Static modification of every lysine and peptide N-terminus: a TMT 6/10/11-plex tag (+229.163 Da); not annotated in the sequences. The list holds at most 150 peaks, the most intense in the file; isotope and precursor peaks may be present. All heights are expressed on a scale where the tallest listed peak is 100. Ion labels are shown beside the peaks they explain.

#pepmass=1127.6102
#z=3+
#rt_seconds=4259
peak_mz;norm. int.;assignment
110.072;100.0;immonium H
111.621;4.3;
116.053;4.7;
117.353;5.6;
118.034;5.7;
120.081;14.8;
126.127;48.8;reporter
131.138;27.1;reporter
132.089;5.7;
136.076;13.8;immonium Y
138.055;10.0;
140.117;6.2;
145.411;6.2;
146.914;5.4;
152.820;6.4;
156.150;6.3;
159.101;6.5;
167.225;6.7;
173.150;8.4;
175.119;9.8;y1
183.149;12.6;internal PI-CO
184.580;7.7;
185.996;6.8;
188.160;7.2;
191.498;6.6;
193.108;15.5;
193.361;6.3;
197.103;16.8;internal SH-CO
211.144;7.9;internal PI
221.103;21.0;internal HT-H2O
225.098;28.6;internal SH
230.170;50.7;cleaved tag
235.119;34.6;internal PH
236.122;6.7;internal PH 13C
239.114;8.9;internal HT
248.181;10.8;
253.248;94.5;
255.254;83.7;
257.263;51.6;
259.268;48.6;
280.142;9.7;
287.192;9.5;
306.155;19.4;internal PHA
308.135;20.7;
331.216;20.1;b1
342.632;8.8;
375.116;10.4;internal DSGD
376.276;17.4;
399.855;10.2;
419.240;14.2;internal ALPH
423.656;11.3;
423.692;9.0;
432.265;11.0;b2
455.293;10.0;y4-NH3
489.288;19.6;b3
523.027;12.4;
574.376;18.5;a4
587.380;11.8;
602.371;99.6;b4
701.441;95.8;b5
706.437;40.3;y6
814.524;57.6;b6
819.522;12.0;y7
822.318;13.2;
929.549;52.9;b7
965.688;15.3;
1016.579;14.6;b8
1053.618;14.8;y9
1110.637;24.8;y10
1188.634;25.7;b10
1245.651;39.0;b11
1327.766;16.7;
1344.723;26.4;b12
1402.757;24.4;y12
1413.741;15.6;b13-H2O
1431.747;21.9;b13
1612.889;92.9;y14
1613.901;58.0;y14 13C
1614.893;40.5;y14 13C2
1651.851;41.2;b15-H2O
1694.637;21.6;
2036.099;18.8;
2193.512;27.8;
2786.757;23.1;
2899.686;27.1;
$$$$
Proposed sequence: TTGIVLDSGDGVSHTVPIYEGYALPHAILR, probability 99%
Chemical formula: C150[13C]4H243N38[15N]O46
Calculated mass: 3379.7979 Da
Backbone bonds with an ion: 19 of 29
Neutral mass: 3379.809 Da

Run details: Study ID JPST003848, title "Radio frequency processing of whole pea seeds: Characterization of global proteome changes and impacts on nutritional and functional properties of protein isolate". The biological material was derived from Lathyrus oleraceus subsp. oleraceus. The sample: material: seed protein isolate. Proteolytic enzyme: trypsin. Instrument | Q Exactive.